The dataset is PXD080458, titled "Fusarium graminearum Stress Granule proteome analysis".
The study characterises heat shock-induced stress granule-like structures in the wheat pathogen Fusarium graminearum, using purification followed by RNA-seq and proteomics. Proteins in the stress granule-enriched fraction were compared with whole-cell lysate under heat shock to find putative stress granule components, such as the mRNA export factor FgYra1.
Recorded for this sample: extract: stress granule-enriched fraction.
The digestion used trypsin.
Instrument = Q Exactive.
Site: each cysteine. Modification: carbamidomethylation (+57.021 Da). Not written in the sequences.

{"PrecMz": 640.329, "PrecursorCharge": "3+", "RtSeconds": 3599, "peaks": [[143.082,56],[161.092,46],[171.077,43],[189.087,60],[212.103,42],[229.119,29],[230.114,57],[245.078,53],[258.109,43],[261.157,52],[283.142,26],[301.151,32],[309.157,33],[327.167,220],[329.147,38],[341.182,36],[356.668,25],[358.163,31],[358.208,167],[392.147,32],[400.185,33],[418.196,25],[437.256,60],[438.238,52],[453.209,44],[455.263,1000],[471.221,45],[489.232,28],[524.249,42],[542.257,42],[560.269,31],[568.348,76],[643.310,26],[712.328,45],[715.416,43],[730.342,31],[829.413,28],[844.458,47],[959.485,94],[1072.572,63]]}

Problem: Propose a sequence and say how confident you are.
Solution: STSAAAATSVLDEFLPPNK
Confidence: high
Could also be: none close

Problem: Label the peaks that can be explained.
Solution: 143.082 is AA internal; 161.092 is a2; 171.077 is b2-H2O; 189.087 is b2; 212.103 is PN internal; 229.119 is LD internal; 230.114 is SAA internal; 245.078 is DE internal; 258.109 is b3-H2O; 261.157 is y2; 301.151 is SAAA internal; 309.157 is PPN internal; 329.147 is b4-H2O; 341.182 is y3-NH3; 358.163 is LDE internal; 358.208 is y3; 392.147 is DEF internal; 400.185 is b5-H2O; 418.196 is b5; 438.238 is y4-NH3; 455.263 is y4; 471.221 is b6-H2O; 489.232 is b6; 542.257 is b7-H2O; 560.269 is b7; 568.348 is y5; 643.310 is b8-H2O; 715.416 is y6; 730.342 is b9-H2O; 829.413 is b10-H2O; 844.458 is y7; 959.485 is y8; 1072.572 is y9

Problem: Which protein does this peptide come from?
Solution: RRM domain-containing protein (FUG_LOCUS72768, A0A2H3GEQ5, Gibberella zeae), residues 151 to 169.